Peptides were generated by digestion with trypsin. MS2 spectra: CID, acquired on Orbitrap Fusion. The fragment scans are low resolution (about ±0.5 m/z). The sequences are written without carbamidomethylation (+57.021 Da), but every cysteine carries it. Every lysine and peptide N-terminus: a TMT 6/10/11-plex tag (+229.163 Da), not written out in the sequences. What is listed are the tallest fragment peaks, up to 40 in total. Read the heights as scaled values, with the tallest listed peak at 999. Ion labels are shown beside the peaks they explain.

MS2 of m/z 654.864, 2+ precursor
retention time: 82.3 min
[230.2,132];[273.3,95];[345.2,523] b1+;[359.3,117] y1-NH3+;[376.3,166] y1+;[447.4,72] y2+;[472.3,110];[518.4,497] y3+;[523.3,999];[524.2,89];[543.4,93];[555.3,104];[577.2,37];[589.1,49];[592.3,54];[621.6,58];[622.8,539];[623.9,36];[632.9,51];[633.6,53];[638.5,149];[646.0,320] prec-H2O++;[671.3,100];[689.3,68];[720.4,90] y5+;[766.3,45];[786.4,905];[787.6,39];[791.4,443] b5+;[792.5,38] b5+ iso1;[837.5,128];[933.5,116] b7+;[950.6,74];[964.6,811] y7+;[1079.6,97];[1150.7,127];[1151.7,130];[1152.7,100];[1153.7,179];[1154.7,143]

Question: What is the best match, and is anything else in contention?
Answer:
#1 DPFSDAAK (0.99)

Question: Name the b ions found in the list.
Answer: b1, b5 and b7.

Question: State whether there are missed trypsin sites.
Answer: No, none.

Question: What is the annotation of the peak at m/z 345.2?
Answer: The identity of the m/z 345.2 peak is b1+: the first residue (D), charge 1+.

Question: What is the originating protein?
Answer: Peptidase M16C associated domain-containing protein (PAPYR_8697, A0ABQ8UEQ7), residues 82 to 89.